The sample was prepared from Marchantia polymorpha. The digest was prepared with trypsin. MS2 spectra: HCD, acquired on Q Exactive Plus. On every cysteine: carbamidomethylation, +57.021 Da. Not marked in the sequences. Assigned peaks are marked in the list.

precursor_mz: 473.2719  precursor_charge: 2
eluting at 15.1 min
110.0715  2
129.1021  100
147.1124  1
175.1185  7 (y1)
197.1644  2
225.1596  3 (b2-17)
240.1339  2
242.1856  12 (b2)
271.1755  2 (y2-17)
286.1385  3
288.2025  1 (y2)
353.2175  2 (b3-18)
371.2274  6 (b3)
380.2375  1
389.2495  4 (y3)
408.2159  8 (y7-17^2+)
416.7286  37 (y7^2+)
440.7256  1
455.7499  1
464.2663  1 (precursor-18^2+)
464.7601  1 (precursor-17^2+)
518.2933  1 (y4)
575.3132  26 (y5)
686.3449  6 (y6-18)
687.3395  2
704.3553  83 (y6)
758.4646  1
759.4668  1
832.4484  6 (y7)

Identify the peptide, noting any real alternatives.
LKEGETIR
Estimated probability: 0.95

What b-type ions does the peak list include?
b2 and b3.

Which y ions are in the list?
y1, y2, y3, y4, y5, y6 and y7.